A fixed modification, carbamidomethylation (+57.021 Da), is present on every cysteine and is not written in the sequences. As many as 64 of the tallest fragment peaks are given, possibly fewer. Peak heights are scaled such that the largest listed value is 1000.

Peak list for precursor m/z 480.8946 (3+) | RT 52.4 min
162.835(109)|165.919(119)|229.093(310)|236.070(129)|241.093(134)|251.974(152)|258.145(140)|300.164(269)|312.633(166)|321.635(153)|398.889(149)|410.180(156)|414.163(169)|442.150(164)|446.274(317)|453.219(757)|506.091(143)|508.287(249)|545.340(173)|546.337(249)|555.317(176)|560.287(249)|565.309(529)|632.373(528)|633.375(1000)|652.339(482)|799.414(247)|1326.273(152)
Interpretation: CSGHLSFSGGLYR
Certainty: probable
Other contenders: none found
Elemental formula: C62H93N19O19S
Precursor error: +0.3 ppm
Explained intensity: 30%
Bonds covered: 5 of 12
Termini: one end was not made by the enzyme
Ion assignments: 312.633 [b6-H2O++], 321.635 [b6++], 442.150 [b4+], 508.287 [y4+], 560.287 [y10-NH3++], 565.309 [y5+], 652.339 [y6+], 799.414 [y7+]

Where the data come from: Taxon: Arabidopsis thaliana. Protease: trypsin.